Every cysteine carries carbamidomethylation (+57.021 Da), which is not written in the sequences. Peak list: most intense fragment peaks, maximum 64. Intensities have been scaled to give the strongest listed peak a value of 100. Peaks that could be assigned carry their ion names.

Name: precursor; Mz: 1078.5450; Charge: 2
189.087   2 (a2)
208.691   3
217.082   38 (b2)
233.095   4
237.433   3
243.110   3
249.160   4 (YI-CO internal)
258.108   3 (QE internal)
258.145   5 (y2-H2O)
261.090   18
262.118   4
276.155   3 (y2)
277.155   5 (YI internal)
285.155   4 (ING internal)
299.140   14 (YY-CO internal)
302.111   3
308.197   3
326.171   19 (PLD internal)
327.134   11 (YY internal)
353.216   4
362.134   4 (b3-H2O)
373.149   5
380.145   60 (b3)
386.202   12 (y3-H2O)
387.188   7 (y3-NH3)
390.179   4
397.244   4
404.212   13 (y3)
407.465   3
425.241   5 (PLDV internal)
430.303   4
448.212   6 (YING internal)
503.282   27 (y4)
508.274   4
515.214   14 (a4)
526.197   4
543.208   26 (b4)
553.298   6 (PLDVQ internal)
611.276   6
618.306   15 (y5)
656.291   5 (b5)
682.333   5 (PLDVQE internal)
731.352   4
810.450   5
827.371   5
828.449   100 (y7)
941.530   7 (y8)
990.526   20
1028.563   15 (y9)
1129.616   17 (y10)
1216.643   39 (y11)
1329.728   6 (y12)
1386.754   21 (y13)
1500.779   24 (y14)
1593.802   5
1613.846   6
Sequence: SEYYINGLSTSLPLDVQEK - almost certain, 99%
Modified residues: none | Backbone bonds with an ion: 15 of 18 | From protein: tRNA uridine 5-carboxymethylaminomethyl modification enzyme MnmG (mnmG, P56138) | Order not shown by the fragments: S1-E2, P13-L14, E18-K19

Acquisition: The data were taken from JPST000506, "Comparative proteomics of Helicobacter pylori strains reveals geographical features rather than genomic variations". Recorded for this sample: organism: Helicobacter pylori. The proteins underwent trypsin digestion.